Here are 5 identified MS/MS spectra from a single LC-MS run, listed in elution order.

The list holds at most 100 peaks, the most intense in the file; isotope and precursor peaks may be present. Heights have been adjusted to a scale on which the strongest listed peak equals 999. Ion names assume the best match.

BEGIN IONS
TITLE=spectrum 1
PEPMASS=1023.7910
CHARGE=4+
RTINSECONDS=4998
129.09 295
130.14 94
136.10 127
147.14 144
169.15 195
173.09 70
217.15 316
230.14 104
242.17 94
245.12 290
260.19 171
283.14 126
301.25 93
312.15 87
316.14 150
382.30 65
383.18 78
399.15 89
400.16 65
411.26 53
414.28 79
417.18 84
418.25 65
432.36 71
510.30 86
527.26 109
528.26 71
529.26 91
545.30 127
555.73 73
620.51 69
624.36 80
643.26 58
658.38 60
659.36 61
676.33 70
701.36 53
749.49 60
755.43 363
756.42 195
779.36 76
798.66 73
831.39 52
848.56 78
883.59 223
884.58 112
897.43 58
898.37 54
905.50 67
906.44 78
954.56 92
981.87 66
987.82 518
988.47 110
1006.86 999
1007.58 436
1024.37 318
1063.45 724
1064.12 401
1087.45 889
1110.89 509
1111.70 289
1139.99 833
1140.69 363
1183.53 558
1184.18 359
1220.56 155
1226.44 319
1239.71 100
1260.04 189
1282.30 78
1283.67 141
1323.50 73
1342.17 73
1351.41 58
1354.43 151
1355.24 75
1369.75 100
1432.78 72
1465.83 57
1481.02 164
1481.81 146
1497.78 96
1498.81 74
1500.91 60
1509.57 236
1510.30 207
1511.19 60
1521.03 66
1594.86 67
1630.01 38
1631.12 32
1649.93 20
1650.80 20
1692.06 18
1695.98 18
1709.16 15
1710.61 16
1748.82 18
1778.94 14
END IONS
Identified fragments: y1 +K (147.14), y2 +I (260.19), y5 +GLV (529.26), y6 +E (658.38), y7 +P (755.43), y8 +K (883.59), y11 +ENI (1239.71), y11²⁺ (620.51), y13 +EE (1497.78), y13²⁺ (749.49), y15 +VV (1695.98), y15²⁺ (848.56), y24²⁺ (1354.43), y27²⁺ +PGV (1481.02), y27³⁺ (987.82), y28²⁺ +G (1509.57), y28³⁺ (1006.86), y30²⁺ +GI (1594.86), y30³⁺ (1063.45), y31²⁺ +A (1630.01), y32³⁺ +A (1110.89), y33³⁺ +S (1139.99), y34³⁺ +M (1183.53), y36³⁺ +TQ (1260.04), y37³⁺ +A (1283.67), b2 +LM (245.12), b3 +A (316.14), b4 +T (417.18), b5 +Q (545.30), b6 +M (676.33), b9 +SAA (905.50), y1-H2O (129.09), y2-H2O (242.17), b4-H2O (399.15), b5-H2O (527.26), b6-NH3 (659.36), a2 (217.15), y7 M+1 (756.42), y8 M+1 (884.58), y13 M+1 (1498.81)
Candidates, best first: {"LMATQMSAAGIGPGVEQSKDIPVDVVEEENIKPEGLVIK": 0.99}
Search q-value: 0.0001 | From protein: Symplekin (sympk, Q7ZYV9)

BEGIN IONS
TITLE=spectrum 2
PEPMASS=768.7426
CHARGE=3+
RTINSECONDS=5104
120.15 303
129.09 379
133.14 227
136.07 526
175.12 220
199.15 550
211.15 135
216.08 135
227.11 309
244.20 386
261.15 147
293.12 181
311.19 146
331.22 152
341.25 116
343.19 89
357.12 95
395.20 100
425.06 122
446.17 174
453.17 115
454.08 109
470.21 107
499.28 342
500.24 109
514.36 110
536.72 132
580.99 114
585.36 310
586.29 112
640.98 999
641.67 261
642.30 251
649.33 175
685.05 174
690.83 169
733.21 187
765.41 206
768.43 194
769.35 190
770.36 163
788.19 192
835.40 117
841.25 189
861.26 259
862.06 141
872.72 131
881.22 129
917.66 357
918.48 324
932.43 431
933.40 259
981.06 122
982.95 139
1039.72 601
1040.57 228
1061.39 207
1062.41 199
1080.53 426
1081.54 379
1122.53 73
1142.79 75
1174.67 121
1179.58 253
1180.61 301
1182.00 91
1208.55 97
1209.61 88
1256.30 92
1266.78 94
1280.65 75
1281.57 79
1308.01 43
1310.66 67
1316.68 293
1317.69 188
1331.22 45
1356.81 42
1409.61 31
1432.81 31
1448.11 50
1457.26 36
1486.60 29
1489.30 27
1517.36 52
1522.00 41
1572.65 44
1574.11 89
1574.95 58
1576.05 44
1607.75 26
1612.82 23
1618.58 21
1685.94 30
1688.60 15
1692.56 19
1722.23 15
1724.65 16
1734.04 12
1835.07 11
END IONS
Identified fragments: y1 +R (175.12), y5 (585.36), y9 (1080.53), y10 +V (1179.58), y11 +H (1316.68), y15²⁺ (861.26), y16 +N (1835.07), y17²⁺ +E (982.95), y18²⁺ +N (1039.72), b2 +IL (227.11), b3 +N (341.25), b4 +E (470.21), b4-NH3 (453.17), a2 (199.15), y5²⁺ or b5²⁺ (293.12), y8 or y16²⁺ (917.66), imm. F (120.15), imm. Y (136.07), y5 M+1 (586.29), y11 M+1 (1317.69)
Candidates, best first: {"ILNENFGSIHVYFGQPLSLR": 0.99}
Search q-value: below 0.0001

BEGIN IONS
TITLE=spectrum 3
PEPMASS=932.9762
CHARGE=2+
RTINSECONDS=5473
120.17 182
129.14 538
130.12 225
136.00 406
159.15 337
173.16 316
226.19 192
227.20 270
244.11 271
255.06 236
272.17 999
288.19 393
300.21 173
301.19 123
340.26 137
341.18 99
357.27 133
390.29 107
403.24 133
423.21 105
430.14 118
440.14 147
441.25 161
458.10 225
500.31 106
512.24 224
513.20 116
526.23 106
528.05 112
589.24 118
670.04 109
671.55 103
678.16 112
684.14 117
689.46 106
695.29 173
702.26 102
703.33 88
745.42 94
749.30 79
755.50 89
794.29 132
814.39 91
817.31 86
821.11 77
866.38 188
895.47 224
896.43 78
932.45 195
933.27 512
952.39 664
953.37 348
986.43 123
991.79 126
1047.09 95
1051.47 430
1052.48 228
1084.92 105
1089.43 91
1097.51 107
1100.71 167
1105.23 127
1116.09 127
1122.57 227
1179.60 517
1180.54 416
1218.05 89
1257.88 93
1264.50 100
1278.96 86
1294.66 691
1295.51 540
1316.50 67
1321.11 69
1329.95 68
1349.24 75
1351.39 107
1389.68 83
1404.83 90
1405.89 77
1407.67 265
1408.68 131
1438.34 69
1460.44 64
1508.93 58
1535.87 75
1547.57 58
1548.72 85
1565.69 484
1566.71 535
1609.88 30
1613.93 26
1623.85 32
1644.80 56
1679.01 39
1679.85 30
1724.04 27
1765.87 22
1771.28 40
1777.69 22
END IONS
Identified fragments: y2 +LR (288.19), y3 +D (403.24), y5 +YE (695.29), y6 +V (794.29), y8 +GT (952.39), y9 +V (1051.47), y9²⁺ (526.23), y10 +A (1122.57), y11 +G (1179.60), y12 +D (1294.66), y13 +I (1407.67), y15 +GT (1565.69), y16 +I (1679.01), b2 +WI (300.21), b3 +G (357.27), b4 +T (458.10), b8 (814.39), y13-H2O (1389.68), y15-NH3 (1548.72), b4-H2O (440.14), a2 (272.17), a4 (430.14), y7 or b9-H2O (895.47), imm. Y (136.00), y8 M+1 (953.37), y9 M+1 (1052.48), y11 M+1 (1180.54), y12 M+1 (1295.51), y13 M+1 (1408.68), y15 M+1 (1566.71), y16 M+1 (1679.85)
Candidates, best first: {"WIGTIDGAVGTVYEDLR": 0.99}
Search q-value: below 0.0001 | From protein: Ubiquitin-conjugating enzyme E2 C (ube2c, P56616)

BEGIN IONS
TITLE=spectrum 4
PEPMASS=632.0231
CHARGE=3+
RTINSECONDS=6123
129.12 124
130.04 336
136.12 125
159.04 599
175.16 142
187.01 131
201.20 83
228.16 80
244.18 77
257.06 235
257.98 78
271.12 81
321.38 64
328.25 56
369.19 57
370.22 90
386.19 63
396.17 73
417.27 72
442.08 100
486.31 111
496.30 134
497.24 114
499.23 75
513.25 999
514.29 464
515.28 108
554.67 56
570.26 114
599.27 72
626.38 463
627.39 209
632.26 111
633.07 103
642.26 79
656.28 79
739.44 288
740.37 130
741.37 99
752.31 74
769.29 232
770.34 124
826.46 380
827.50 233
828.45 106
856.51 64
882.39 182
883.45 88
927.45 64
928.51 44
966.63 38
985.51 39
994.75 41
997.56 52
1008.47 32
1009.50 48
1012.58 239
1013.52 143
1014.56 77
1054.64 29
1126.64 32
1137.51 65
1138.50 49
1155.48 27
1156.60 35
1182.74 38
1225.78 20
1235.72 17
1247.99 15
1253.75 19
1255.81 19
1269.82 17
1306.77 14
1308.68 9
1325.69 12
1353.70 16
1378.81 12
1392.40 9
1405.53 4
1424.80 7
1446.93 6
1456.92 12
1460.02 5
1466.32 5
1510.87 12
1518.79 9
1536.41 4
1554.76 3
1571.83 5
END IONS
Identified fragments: y1 +R (175.16), y4 +PLQ (513.25), y4²⁺ (257.06), y5 +I (626.38), y6 +I (739.44), y7 +S (826.46), y8 +W (1012.58), y10 +GI (1182.74), y11 +A (1253.75), b3 +LGG (228.16), b7 (570.26), b10 +AAG (769.29), b11 +I (882.39), b11²⁺ (442.08), b13 +WS (1155.48), y4-NH3 (496.30), b13-H2O (1137.51), a4 (271.12), b5 or y6²⁺ (370.22), imm. W (159.04), y4 M+1 (514.29), y6 M+1 (740.37), b10 M+1 (770.34), y7 M+1 (827.50), b11 M+1 (883.45), y8 M+1 (1013.52), b13-H2O M+1 (1138.50)
Candidates, best first: {"LGGAAAEAAGIWSIIPLQR": 0.99}
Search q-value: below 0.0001

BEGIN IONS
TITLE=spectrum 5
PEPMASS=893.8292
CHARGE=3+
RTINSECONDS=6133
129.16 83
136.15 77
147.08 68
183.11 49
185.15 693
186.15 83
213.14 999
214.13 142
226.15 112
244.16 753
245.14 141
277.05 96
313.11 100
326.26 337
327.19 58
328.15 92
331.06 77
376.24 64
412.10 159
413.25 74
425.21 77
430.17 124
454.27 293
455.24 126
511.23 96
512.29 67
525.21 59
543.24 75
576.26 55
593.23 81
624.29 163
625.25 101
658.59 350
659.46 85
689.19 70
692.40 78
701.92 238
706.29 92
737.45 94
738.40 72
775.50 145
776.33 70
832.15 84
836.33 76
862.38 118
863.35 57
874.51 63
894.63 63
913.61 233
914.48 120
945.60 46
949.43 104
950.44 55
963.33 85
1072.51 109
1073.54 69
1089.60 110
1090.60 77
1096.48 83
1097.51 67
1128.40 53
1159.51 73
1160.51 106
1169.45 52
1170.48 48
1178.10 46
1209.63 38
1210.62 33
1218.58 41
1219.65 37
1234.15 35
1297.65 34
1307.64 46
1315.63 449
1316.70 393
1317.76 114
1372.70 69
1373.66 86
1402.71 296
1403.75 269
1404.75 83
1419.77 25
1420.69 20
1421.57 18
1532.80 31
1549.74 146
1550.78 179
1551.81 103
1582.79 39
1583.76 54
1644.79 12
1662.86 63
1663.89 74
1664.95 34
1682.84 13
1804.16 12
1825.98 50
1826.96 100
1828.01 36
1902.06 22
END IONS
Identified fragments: y1 +K (147.08), y2 +P (244.16), y4 +PI (454.27), y6 +GI (624.29), y7 +L (737.45), y8 +H (874.51), y9 +A (945.60), y11 +GS (1089.60), y13 +PE (1315.63), y13²⁺ (658.59), y14 +S (1402.71), y14²⁺ (701.92), y15 +F (1549.74), y15²⁺ (775.50), y16 +L (1662.86), y16²⁺ (832.15), y17 +Y (1825.98), y17²⁺ (913.61), y22²⁺ (1178.10), y23²⁺ +I (1234.15), b2 +LV (213.14), b3 +I (326.26), b4 +V (425.21), y1-H2O (129.16), y2-H2O (226.15), y11-NH3 (1072.51), y13-H2O (1297.65), y15-NH3 (1532.80), b23-H2O²⁺ (1209.63), a2 (185.15), y18²⁺ or b18-H2O²⁺ (963.33), imm. Y (136.15), y11-NH3 M+1 (1073.54), y11 M+1 (1090.60), y13 M+1 (1316.70), y14 M+1 (1403.75), y16 M+1 (1663.89)
Candidates, best first: {"LVIVDNTVYLFSPEGSAHLGIPIPK": 0.99}
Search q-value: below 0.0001 | From protein: Methylcrotonoyl-CoA carboxylase 1 (XELAEV_18029675mg, A0A974HI02)

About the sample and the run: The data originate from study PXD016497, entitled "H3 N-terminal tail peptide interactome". Organism of origin: Xenopus laevis. Sample details: material: egg extract; extract: biotinylated H3.3 N-terminal tail peptide pull-down, streptavidin beads. Protein digestion was performed with trypsin. Spectra were recorded on Orbitrap Fusion using HCD fragmentation. Fragments were measured at unit resolution, so match them within 0.5 m/z.